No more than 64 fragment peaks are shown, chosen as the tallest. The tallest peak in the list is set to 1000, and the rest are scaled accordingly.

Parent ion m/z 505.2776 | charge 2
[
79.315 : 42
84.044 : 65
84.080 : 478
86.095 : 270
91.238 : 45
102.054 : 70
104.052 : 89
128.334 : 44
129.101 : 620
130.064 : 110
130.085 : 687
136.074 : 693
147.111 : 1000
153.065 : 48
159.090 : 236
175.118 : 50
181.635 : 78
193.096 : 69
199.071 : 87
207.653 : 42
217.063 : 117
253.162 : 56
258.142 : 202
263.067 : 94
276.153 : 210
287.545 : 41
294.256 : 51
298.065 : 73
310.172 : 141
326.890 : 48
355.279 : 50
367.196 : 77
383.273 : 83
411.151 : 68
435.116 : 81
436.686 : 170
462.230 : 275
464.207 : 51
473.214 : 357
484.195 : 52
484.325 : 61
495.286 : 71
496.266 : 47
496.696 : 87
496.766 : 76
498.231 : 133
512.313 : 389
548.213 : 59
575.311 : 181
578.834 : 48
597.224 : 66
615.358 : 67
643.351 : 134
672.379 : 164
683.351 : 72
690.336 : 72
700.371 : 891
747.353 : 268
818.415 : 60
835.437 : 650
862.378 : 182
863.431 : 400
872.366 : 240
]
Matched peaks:
84.044  E-H2O immonium
84.080  K-NH3 immonium
86.095  L/I immonium
102.054  E immonium
104.052  M immonium
129.101  y1-H2O
130.085  y1-NH3
136.074  Y immonium
147.111  y1
253.162  b2-NH3
310.172  y2
355.279  a3
367.196  y3
383.273  b3
495.286  b4-NH3
496.266  p-H2O++
498.231  y4
512.313  b4
615.358  a5
643.351  b5
672.379  a6
683.351  b6-NH3
700.371  b6
835.437  a7
863.431  b7
Top candidate: RLLEMGYK
Est. probability: 98%
Elemental formula: C45H76N12O12S
Theoretical neutral mass: 1008.5426 Da
Error: -2.0 ppm
Backbone bonds with an ion: 5 of 7
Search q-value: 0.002
Order not shown by the fragments: R1-L3

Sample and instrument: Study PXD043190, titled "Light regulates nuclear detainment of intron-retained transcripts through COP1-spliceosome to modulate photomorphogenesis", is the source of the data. The biological material was derived from Arabidopsis thaliana. The sample: genotype: DCS3 overexpression (HA tag); treatment: immunoprecipitation bait DCS3 (HA tag). The enzyme used for digestion was trypsin. MS/MS on Orbitrap Fusion, fragmentation by HCD.